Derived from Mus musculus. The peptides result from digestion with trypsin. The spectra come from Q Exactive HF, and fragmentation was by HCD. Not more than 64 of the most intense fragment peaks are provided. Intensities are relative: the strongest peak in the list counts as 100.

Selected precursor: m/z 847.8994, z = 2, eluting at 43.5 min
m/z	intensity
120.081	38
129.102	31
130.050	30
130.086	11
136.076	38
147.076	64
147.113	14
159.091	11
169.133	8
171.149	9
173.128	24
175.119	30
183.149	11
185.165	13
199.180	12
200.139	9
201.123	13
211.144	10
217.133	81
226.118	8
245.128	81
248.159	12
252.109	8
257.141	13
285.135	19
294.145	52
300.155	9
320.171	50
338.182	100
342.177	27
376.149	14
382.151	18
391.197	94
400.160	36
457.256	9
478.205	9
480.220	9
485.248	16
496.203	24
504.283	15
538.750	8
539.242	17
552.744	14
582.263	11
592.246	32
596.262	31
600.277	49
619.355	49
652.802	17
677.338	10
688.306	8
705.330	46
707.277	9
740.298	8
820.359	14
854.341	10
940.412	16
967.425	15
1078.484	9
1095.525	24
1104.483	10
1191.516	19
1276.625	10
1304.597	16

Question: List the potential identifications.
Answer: SLHFDPQDHNLPFQ
Reliability: secure, 99%

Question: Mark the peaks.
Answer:
m/z 120.08: immonium F
m/z 130.05: y1-NH3
m/z 147.08: y1
m/z 173.13: a2
m/z 183.15: LP-CO internal
m/z 201.12: b2
m/z 211.14: LP internal
m/z 217.13: PF-CO internal
m/z 226.12: PQ internal
m/z 245.13: PF internal
m/z 252.11: HN internal
m/z 257.14: HF-CO internal
m/z 285.14: HF internal
m/z 294.15: y2
m/z 320.17: b3-H2O
m/z 338.18: b3
m/z 391.20: y3
m/z 400.16: HFD internal
m/z 457.26: a4
m/z 478.21: PQDH internal
m/z 480.22: DHNL internal
m/z 485.25: b4
m/z 504.28: y4
m/z 539.24: b9²⁺
m/z 582.26: b5-H2O
m/z 592.25: PQDHN internal
m/z 596.26: b10²⁺
m/z 600.28: b5
m/z 652.80: b11²⁺
m/z 705.33: PQDHNL internal
m/z 940.41: b8
m/z 1078.48: y9-NH3
m/z 1095.53: y9
m/z 1191.52: b10
m/z 1304.60: b11

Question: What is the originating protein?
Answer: Low-density lipoprotein receptor-related protein 2 (Lrp2, A2ARV4), residues 2401 to 2414.

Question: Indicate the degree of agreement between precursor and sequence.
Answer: Calculation gives m/z 847.8997, hence an error of -0.4 ppm.

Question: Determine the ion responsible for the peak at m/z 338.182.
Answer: Peak m/z 338.182 -> b3: the first 3 residues (SLH), charge 1+.

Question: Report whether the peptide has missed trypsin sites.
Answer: No missed cleavages.